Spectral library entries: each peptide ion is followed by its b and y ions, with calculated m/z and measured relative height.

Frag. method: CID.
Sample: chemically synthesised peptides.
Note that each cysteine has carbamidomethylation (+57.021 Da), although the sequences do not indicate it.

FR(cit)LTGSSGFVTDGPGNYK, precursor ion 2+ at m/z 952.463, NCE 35
- 305.16:0.110 b2
- 310.18:0.050 y2
- 418.24:0.170 b3
- 424.22:0.030 y3
- 481.24:0.020 y4
- 519.29:0.070 b4
- 576.31:0.020 b5
- 578.29:0.170 y5
- 621.29:0.010 y12 2+
- 635.31:1.000 y6
- 663.35:0.030 b6
- 693.32:0.010 y14 2+
- 743.84:0.060 y15 2+
- 750.34:0.370 y7
- 797.88:0.010 b16 2+
- 800.39:0.110 y16 2+
- 807.40:0.020 b8
- 851.39:0.940 y8
- 878.93:0.030 y17 2+
- 879.41:0.070 b17 2+
- 1053.54:0.180 b10
- 1097.53:0.170 y10
- 1154.55:0.500 y11
- 1241.58:0.390 y12
- 1269.61:0.390 b12
- 1326.63:0.050 b13
- 1328.61:0.190 y13
- 1385.63:0.430 y14
- 1480.71:0.010 b15
- 1486.68:0.460 y15
- 1594.75:0.060 b16
- 1599.76:0.420 y16
- 1757.81:0.020 b17

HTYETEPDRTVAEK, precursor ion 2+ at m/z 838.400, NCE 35
- 239.11:0.050 b2
- 276.16:0.020 y2
- 347.19:0.060 y3
- 402.18:0.030 b3
- 446.26:0.020 y4
- 531.22:0.100 b4
- 547.31:0.040 y5
- 573.29:0.010 y10 2+
- 615.77:0.020 b10 2+
- 632.27:0.030 b5
- 637.81:0.030 y11 2+
- 665.31:0.050 b11 2+
- 700.83:0.180 b12 2+
- 703.41:0.300 y6
- 719.35:0.100 y12 2+
- 761.31:0.370 b6
- 765.35:1.000 b13 2+
- 769.87:0.460 y13 2+
- 818.44:0.020 y7
- 915.49:0.500 y8
- 973.39:0.170 b8
- 1044.53:0.080 y9
- 1145.58:0.270 y10
- 1230.54:0.010 b10
- 1274.62:0.160 y11
- 1329.61:0.110 b11
- 1400.64:0.080 b12
- 1437.69:0.390 y12
- 1529.69:0.050 b13
- 1538.73:0.050 y13

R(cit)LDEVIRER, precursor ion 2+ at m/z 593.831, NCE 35
- 175.12:0.060 y1
- 304.16:0.030 y2
- 336.71:0.030 y5 2+
- 386.20:0.030 b3
- 401.23:0.620 y6 2+
- 458.75:0.140 y7 2+
- 460.26:0.020 y3
- 506.77:0.020 b8 2+
- 515.25:1.000 b4
- 672.42:0.050 y5
- 801.46:0.110 y6
- 916.48:0.040 y7
- 1012.54:0.120 b8
- 1029.57:0.020 y8

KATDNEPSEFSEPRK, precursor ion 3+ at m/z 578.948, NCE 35
- 200.14:0.040 b2
- 301.19:0.010 b3
- 308.67:0.050 y5 2+
- 378.68:0.020 b7 2+
- 382.21:0.280 y6 2+
- 400.27:0.410 y3
- 416.21:0.140 b4
- 446.73:0.050 y7 2+
- 486.72:0.030 b9 2+
- 490.25:0.010 y8 2+
- 529.31:0.190 y4
- 530.26:0.110 b5
- 538.77:0.600 y9 2+
- 560.25:0.040 b10 2+
- 603.29:0.040 y10 2+
- 616.34:0.460 y5
- 659.30:0.290 b6
- 660.31:0.500 y11 2+
- 668.29:0.010 b12 2+
- 717.83:0.110 y12 2+
- 756.35:0.020 b7
- 763.41:0.350 y6
- 768.35:0.570 y13 2+
- 794.87:0.200 b14 2+
- 803.87:1.000 y14 2+
- 843.38:0.090 b8
- 892.45:0.070 y7
- 972.43:0.280 b9
- 979.48:0.040 y8
- 1076.54:0.110 y9
- 1119.50:0.040 b10
- 1335.57:0.010 b12

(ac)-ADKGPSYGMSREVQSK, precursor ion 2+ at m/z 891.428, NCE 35
- 362.20:0.020 y3
- 414.20:0.020 b4
- 461.27:0.020 y4
- 590.31:0.010 y5
- 661.30:0.040 b12 2+
- 684.83:0.030 y12 2+
- 710.83:0.020 b13 2+
- 713.34:0.360 y13 2+
- 746.42:0.020 y6
- 761.35:0.030 b7
- 774.86:0.090 b14 2+
- 777.39:1.000 y14 2+
- 818.37:0.080 b8
- 833.45:0.050 y7
- 834.90:0.050 y15 2+
- 964.49:0.030 y8
- 1021.51:0.140 y9
- 1184.57:0.050 y10
- 1192.54:0.040 b11
- 1271.60:0.020 y11
- 1321.58:0.040 b12
- 1368.66:0.130 y12
- 1420.65:0.070 b13
- 1425.68:0.130 y13
- 1548.71:0.020 b14